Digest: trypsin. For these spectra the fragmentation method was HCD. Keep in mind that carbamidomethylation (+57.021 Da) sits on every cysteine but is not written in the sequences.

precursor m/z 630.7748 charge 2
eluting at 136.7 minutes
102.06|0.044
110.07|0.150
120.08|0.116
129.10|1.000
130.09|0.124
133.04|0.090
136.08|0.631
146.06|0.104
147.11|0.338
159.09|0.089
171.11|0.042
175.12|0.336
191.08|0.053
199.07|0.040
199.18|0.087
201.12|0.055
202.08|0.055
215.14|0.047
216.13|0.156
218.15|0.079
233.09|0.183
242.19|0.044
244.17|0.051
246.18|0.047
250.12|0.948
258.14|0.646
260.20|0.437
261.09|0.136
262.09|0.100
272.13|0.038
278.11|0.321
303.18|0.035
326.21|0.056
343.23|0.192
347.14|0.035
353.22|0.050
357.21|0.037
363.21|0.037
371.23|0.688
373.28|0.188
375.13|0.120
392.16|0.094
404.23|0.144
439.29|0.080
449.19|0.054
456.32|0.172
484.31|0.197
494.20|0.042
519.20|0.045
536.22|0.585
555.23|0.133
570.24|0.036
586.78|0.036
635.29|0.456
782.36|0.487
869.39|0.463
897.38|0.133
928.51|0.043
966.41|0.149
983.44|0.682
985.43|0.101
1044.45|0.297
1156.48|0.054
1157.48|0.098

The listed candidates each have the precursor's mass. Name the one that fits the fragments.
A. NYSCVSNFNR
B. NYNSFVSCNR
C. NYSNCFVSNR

Pick B, NYNSFVSCNR. Matching the b and y ions to the spectrum gives 3 for A, 9 for B and 4 for C.

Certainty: near certain
Labelled peaks:
- 120.08: immonium F
- 133.04: immonium C(cam)
- 136.08: immonium Y
- 175.12: y1
- 202.08: int. NS
- 250.12: a2
- 261.09: b2-NH3
- 272.13: y2-NH3
- 278.11: b2
- 375.13: b3-NH3
- 392.16: b3
- 449.19: y3
- 494.20: int. FVSC
- 519.20: y4-NH3
- 536.22: y4
- 635.29: y5
- 782.36: y6
- 869.39: y7
- 966.41: y8-NH3
- 983.44: y8